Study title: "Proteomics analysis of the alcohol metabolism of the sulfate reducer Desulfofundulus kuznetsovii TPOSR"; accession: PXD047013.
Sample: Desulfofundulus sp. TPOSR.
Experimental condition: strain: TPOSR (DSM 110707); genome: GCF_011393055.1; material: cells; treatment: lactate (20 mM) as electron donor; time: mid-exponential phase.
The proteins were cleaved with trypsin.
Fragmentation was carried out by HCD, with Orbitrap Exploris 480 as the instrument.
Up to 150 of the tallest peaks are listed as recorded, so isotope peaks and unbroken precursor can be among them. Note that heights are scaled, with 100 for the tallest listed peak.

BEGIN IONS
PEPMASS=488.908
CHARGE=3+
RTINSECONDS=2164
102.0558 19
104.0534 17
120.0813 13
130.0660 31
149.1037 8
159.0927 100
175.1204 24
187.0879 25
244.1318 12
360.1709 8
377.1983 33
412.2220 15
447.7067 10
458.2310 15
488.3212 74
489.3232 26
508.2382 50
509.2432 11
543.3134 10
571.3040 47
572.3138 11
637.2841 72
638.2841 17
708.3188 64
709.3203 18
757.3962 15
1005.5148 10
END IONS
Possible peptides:
1. KDVDIWAEMMAR | 0.99
Modified residues: none
Intensity explained: 70%
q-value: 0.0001
Observed mass: 1463.702 Da
Residues the ladder does not order: K1-D2, V3-D4, M10-A11
Peak identities: 175.12 is y1; 377.20 is y3; 508.24 is y4; 637.28 is y5; 708.32 is y6; 447.71 is y7++; 244.13 is b2; 458.23 is b4; 571.30 is b5; 757.40 is b6; 360.17 is y3-NH3; 102.06 is Imm-E; 104.05 is Imm-M; 159.09 is Imm-W; 509.24 is y4 iso1; 638.28 is y5 iso1; 709.32 is y6 iso1